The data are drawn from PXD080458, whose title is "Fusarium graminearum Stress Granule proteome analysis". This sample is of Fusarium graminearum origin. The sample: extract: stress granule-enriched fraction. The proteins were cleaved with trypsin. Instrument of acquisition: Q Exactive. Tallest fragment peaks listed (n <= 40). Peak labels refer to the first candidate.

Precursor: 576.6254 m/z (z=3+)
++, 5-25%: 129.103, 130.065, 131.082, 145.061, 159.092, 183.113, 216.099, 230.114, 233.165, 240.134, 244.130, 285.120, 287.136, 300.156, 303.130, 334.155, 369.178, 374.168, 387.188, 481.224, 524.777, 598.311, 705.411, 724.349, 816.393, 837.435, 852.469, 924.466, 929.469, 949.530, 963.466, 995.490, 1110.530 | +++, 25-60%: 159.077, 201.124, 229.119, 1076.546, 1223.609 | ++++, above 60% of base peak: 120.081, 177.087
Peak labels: y2 +SA 177.087; b2 +ID 229.119; b3 +A 300.156; b4 +S 387.188; b8 929.469; b9 +F 1076.546; b10 +F 1223.609; y2-H2O 159.077; y3-H2O 230.114; y4-H2O 287.136; y5-H2O 374.168; b4-H2O 369.178; a2 201.124; int. SG 145.061; int. SGA 216.099; int. DK 244.130; int. SGAS 303.130; int. WF 334.155; int. WFF 481.224; F immonium 120.081; W immonium 159.092
Best hit: IDASIDKWFFISGASA
Confidence in the match: 0.90
Bonds covered: 7 of 15
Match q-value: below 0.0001
Neutral mass: 1726.854 Da
Residues the ladder does not order: I1-D2, I5-W8, I11-A14, S15-A16